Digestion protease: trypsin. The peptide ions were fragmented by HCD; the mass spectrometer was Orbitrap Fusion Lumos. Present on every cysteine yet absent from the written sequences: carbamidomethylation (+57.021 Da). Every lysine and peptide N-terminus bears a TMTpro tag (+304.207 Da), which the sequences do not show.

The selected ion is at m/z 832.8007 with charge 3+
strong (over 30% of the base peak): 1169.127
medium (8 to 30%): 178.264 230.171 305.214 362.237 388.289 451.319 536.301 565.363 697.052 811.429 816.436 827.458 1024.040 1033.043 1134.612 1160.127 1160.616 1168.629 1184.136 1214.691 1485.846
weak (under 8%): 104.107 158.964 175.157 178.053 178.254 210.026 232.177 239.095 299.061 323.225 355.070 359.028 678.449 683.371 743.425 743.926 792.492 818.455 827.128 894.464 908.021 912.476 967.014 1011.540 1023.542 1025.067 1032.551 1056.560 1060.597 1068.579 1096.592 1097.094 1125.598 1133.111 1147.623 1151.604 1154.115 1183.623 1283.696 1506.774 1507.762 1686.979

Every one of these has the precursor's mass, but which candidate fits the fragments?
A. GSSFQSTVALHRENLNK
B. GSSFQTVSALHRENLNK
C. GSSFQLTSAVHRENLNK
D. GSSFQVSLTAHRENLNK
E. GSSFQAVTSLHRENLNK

GSSFQTVSALHRENLNK, choice B.

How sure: 0.99
Peak assignments:
305.214 whole tag
362.237 b1
451.319 y1
536.301 b3
565.363 y2
678.449 y3
683.371 b4
743.425 y10^2+
743.926 y10^2+ iso1
792.492 y4
811.429 b5
827.128 prec-17^3+
827.458 prec-17^3+ iso1
894.464 b6-18
912.476 b6
1011.540 b7
1023.542 b16^2+
1024.040 b16^2+ iso1
1060.597 y6-17
1151.604 b9-18
1214.691 y7
1485.846 y10